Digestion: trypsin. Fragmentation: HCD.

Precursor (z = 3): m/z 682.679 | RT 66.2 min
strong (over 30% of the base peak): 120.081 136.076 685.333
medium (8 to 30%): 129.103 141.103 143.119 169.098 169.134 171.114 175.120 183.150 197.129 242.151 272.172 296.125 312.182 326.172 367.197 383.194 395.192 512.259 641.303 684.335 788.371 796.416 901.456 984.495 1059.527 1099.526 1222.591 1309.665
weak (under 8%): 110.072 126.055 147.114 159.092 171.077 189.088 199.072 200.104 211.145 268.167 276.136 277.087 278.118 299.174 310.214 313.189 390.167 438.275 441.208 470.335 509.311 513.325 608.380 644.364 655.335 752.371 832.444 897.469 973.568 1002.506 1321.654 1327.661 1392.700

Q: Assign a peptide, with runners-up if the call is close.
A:
  ESPVIQAVYGTLFEAEHR (prob. 99%)

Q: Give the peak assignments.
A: 110.072 immonium H, 120.081 immonium F, 136.076 immonium Y, 143.119 internal-AV-CO, 169.134 internal-PV-CO, 171.114 internal-AV, 175.120 y1+, 189.088 a2+, 197.129 internal-PV, 199.072 b2-H2O+, 200.104 internal-QA, 242.151 internal-IQ, 296.125 b3-H2O+, 299.174 internal-QAV, 310.214 internal-PVI, 312.182 y2+, 313.189 internal-IQA, 395.192 b4-H2O+, 438.275 internal-PVIQ, 509.311 internal-PVIQA, 512.259 y4+, 608.380 internal-PVIQAV, 641.303 y5+, 752.371 y13-NH3++, 788.371 y6+, 901.456 y7+, 984.495 y8-H2O+, 1002.506 y8+, 1059.527 y9+, 1222.591 y10+, 1321.654 y11+, 1392.700 y12+

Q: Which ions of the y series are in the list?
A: y1, y2, y4, y5, y6, y7, y8, y9, y10, y11 and y12.

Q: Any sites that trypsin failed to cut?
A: None present.